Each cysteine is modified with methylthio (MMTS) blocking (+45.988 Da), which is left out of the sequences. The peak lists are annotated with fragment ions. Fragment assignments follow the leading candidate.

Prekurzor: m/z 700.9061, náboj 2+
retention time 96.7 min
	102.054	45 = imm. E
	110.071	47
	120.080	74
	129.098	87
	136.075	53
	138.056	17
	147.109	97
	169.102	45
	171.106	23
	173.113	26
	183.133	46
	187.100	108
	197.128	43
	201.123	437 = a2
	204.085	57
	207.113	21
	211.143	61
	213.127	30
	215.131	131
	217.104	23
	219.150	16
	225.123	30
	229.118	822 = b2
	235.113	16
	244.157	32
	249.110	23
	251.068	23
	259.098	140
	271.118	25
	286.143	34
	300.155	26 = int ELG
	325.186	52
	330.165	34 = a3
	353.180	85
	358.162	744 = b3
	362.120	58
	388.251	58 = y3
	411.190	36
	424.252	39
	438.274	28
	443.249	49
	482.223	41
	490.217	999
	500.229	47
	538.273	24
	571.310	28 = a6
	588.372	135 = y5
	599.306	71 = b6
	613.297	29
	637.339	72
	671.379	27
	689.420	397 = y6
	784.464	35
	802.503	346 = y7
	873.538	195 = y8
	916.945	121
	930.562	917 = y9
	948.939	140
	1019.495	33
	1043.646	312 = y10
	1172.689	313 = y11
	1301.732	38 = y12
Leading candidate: VEELGALTVTQIK
Estimated probability: 99%
Modifications: none | Elemental formula: C62H109N15O21 | Error: +3.9 ppm | Intensity explained: 60% | Bond coverage: 9 of 12 | Protein match: serine--tRNA ligase (HPBE_LOCUS14999, A0A183G1D6) | Protein positions: 81-93 | Taxon: Heligmosomoides polygyrus | Neutral mass: 1399.798 Da | Residues whose order the peaks leave open: V9-T10, Q11-K13

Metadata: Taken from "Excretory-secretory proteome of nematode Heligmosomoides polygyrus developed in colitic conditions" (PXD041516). Sample source (organism): Heligmosomoides polygyrus bakeri. Recorded for this sample: material: excretory-secretory products; time: L4 stage (6 days post infection). Enzyme: trypsin. Instrument used: LTQ Orbitrap Elite.